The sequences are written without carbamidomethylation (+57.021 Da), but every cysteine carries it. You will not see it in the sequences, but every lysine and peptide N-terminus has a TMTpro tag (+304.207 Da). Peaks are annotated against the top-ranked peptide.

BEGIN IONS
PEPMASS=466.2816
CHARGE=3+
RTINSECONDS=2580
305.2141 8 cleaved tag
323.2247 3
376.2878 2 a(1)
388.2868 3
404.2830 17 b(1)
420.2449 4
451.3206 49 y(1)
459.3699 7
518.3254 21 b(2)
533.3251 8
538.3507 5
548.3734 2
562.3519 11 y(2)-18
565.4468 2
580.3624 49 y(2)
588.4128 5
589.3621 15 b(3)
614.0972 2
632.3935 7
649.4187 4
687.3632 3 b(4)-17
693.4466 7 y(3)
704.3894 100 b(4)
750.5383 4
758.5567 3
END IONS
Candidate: VNADIEK
Certainty: very high
Calculated mass: 1395.8219 Da
Backbone bonds with an ion: 6 of 6
Protein: Sterol-4-alpha-carboxylate 3-dehydrogenase, decarboxylating (NSDHL, Q15738)
Location: 25-31
Protein's organism: Homo sapiens
Order not shown by the fragments: none

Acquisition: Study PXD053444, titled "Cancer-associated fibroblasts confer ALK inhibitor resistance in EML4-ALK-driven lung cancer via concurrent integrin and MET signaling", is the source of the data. The origin of the sample is Homo sapiens. The study asks how cancer-associated fibroblasts make EML4-ALK-driven non-small cell lung cancer cells resistant to ALK kinase inhibitors. Cell-type-specific labelling with amino acid precursors (CTAP) was combined with TMTpro 16-plex expression proteomics to compare cancer cells in monoculture and in coculture with fibroblasts, treated with vehicle (DMSO) or an ALK inhibitor, with 4 replicates each. All runs here are high-pH fractions of one multiplexed pool. Sample conditions: run type: fraction series; extract: whole proteome (no phospho-enrichment); tmt channels: vehicle (DMSO) or ALK inhibitor (AL1), monoculture or coculture with fibroblasts, 4 replicates each; fraction: 12. The proteins underwent trypsin digestion. For these measurements the instrument was Q Exactive.